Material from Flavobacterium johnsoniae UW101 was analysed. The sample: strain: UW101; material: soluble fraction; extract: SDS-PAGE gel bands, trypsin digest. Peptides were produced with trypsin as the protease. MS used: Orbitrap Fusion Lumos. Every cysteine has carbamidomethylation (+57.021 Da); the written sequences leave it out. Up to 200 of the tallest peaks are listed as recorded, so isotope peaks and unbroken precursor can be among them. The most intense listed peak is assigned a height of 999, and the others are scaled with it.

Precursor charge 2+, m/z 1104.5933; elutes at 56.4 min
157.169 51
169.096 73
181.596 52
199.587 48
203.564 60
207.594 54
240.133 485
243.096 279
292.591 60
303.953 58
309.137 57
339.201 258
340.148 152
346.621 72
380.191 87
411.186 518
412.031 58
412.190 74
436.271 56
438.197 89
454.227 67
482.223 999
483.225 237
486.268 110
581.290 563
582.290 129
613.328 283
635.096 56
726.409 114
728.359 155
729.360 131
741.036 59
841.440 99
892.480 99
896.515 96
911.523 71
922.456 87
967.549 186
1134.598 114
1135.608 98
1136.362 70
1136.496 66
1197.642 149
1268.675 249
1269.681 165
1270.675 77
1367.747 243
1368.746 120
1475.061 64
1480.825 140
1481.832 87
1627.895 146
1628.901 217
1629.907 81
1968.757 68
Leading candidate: [Delta:H(2)C(2)]-TDPAAVFIVATEAGILHELSK
Probability: 90%
Runners-up: -
Mods: an acetaldehyde adduct on the N-terminus; Calculated monoisotopic mass: 2207.1838 Da; Mass error: -5.3 ppm; Bonds covered: 13 of 20; From protein: Quinolinate synthase (nadA, A5FCK1); Organism: Flavobacterium johnsoniae
Peak assignments: 169.096: internal PA | 240.133: internal PAA | 243.096: b2 | 339.201: internal PAAV | 340.148: b3 | 380.191: internal LHE | 411.186: b4 | 412.190: b4 isotope | 454.227: a5 | 482.223: b5 | 483.225: b5 isotope | 486.268: internal PAAVF | 581.290: b6 | 582.290: b6 isotope | 613.328: y5 | 726.409: y6 | 728.359: b7 | 729.360: b7 isotope | 841.440: b8 | 896.515: y8 | 967.549: y9 | 1197.642: y11 | 1268.675: y12 | 1269.681: y12 isotope | 1270.675: y12 2nd isotope | 1367.747: y13 | 1368.746: y13 isotope | 1480.825: y14 | 1481.832: y14 isotope | 1627.895: y15 | 1628.901: y15 isotope | 1629.907: y15 2nd isotope